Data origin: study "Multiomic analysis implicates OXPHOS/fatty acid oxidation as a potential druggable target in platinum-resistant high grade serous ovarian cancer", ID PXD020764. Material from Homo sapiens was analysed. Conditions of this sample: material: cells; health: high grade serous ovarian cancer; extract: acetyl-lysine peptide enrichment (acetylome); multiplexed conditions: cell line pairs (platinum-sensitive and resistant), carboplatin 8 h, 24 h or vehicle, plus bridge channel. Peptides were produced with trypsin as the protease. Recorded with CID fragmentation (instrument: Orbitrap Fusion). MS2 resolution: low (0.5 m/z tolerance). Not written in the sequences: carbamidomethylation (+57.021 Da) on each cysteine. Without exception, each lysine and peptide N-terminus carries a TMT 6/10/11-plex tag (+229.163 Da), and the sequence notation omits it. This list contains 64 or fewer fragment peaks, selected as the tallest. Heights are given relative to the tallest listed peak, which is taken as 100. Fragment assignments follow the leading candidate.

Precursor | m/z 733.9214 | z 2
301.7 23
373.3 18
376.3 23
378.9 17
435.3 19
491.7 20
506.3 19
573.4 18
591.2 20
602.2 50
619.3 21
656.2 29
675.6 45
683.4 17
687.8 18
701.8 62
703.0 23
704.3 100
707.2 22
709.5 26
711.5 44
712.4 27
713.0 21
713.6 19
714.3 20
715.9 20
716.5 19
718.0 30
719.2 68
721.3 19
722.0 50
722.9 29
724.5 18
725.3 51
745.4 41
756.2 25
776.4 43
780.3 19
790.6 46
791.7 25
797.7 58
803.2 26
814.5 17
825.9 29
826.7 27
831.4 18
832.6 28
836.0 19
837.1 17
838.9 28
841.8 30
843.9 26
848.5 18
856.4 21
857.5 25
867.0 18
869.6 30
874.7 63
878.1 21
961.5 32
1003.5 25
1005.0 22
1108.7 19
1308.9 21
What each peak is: y5 at 711.5, y6 +H at 848.5, y7 +I at 961.5, y8 +F at 1108.7, b2 +EF at 506.3, b3 +I at 619.3, b5 +HI at 869.6, y6-NH3 at 831.4, prec-H2O++ at 725.3, y5 13C at 712.4
Rank 1: EFIHILYFR
Certainty: very likely
Elemental formula: C70[13C]4H108N15[15N]O15
Theoretical neutral mass: 1465.8285 Da
Error: -0.1 ppm
Protein match: Actin-related protein 10 (ACTR10, Q9NZ32)
Residues: 70-78
Observed mass: 1465.828 Da